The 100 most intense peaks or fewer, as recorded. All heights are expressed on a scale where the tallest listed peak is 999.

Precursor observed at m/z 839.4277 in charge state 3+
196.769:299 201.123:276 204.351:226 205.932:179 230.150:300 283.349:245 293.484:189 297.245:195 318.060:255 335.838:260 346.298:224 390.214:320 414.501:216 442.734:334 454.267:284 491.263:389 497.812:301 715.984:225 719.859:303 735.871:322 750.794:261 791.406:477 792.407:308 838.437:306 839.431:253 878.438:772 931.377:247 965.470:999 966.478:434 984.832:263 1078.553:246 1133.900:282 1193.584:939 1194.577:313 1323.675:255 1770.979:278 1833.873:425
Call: KTPVKEPNSENVDISSGSGVTGWK, 90%
Modifications: none
Formula: C108H174N30O39
Calculated monoisotopic mass: 2515.2554 Da
Error: +2.3 ppm
Explained intensity: 57%
Cleavages seen: 9 of 23
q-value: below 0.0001
Protein: small monomeric GTPase (rab10, A0A8P4K5R2)
Position in protein: 173-196
Organism: Dicentrarchus labrax
Measured neutral mass: 2515.261 Da
Assigned peaks: internal-IS = 201.12, b2 = 230.15, y3 = 390.21, internal-PVKE = 454.27, y4 = 491.26, b13(2+) = 719.86, y8 = 791.41, y8 13C = 792.41, parent(3+) = 839.43, y9 = 878.44, y10 = 965.47, y10 13C = 966.48, y11 = 1078.55, y12 = 1193.58, y12 13C = 1194.58, y18 = 1833.87

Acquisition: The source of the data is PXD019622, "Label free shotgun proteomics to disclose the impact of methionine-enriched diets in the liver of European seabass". Biological source: Dicentrarchus labrax. The proteins had been digested by trypsin. Which instrument? Q Exactive.